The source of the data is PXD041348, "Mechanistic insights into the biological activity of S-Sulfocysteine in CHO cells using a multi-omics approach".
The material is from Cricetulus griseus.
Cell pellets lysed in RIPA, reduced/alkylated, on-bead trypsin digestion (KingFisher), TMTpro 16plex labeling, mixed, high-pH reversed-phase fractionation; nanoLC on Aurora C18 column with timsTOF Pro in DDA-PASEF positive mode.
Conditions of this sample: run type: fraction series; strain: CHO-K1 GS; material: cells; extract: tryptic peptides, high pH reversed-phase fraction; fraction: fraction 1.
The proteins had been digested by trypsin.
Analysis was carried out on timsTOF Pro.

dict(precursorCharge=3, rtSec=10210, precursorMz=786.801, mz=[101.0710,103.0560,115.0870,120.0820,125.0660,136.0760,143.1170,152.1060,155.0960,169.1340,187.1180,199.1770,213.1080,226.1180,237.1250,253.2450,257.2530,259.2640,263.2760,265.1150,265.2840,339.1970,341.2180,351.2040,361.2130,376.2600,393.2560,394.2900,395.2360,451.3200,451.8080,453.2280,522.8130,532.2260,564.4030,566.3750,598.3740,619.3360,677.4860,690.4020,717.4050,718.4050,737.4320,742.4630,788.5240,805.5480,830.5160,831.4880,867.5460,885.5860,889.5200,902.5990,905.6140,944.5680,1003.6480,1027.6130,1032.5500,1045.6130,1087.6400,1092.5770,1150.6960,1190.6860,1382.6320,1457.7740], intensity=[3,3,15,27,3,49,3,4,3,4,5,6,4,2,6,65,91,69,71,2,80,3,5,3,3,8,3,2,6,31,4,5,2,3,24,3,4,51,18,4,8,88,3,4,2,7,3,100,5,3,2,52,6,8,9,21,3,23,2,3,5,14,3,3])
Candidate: (+304.21)-AGADVIITYFTPQLLK(+304.21) (99%)
Modifications: a TMTpro tag on the N-terminus and a TMTpro tag on K16
Formula: C99[13C]14H182N20[15N]4O29
Backbone bonds with an ion: 11 of 15
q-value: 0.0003
Organism: Cricetulus griseus
Neutral mass: 2357.381 Da
Fragment assignments:
| m/z | ion |
|---|---|
| 451.3200 | y1 |
| 564.4030 | y2 |
| 677.4860 | y3 |
| 805.5480 | y4 |
| 902.5990 | y5 |
| 451.8080 | y5(2+) |
| 1003.6480 | y6 |
| 619.3360 | b4 |
| 718.4050 | b5 |
| 831.4880 | b6 |
| 944.5680 | b7 |
| 1045.6130 | b8 |
| 788.5240 | y4-NH3 |
| 1027.6130 | b8-H2O |
| 1190.6860 | b9-H2O |
| 226.1180 | int PQ |
| 101.0710 | imm Q |
| 120.0820 | imm F |
| 136.0760 | imm Y |